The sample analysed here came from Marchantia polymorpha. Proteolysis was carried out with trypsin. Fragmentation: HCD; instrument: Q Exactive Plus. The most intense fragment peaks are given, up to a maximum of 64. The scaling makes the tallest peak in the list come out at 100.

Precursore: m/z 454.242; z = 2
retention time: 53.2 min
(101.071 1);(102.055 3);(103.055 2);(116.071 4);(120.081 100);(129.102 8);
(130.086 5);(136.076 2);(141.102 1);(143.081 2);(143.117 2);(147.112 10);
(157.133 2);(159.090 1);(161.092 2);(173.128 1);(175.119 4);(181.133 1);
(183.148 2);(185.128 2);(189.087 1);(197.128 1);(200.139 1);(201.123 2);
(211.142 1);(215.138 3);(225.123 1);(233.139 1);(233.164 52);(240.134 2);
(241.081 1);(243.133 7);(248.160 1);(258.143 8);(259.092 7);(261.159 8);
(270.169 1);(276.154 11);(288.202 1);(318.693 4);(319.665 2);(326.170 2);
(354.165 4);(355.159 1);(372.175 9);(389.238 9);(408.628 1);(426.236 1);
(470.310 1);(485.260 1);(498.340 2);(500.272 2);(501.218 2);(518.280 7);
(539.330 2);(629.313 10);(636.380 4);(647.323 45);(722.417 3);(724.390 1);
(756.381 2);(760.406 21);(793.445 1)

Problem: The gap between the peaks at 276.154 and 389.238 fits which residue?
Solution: Gap: 113.084 | Match: leucine or isoleucine (L/I) | Residue mass: 113.084

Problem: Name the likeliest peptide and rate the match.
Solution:
- FLEEIEK: 0.99

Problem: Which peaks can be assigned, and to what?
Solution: immonium E 102.06 | immonium F 120.08 | y(1)-H2O 129.10 | y(1)-NH3 130.09 | y(1) 147.11 | internal-LE-CO 215.14 | internal-LE-H2O 225.12 | a(2) 233.16 | internal-EE-H2O 241.08 | internal-LE 243.13 | y(2)-H2O 258.14 | internal-EE 259.09 | b(2) 261.16 | y(2) 276.15 | internal-LEE-H2O 354.17 | internal-LEE 372.18 | y(3) 389.24 | internal-LEEI 485.26 | y(4)-H2O 500.27 | internal-EEIE 501.22 | y(4) 518.28 | y(5)-H2O 629.31 | y(5) 647.32 | y(6) 760.41

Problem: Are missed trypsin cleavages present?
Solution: Missed sites: 0.